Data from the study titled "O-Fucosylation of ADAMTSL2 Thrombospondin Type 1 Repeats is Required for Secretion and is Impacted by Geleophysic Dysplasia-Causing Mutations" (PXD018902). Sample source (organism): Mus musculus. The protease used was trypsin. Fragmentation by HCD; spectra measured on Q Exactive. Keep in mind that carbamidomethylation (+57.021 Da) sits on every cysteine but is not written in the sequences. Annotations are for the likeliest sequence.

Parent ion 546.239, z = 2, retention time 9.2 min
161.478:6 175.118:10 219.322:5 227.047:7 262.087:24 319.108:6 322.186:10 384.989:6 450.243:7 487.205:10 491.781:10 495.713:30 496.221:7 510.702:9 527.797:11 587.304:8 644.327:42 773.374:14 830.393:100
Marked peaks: 175.12 y(1) +R, 322.19 y(2) +F, 450.24 y(3) +Q, 587.30 y(4) +H, 644.33 y(5) +G, 773.37 y(6) +E, 830.39 y(7) +G, 495.71 y(8)++ +C, 262.09 b(2) +TC, 319.11 b(3) +G, 487.21 y(8)-NH3++
Leading candidate: TCGEGHQFR
Confidence in the match: 0.99
Alternatives: none in contention
Intensity explained: 81% | Bond coverage: 8 of 8 | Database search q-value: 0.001 | From protein: ADAMTS-like protein 2 (Adamtsl2, Q7TSK7) | Protein positions: 643-651 | Organism: Mus musculus | Residues the ladder does not order: none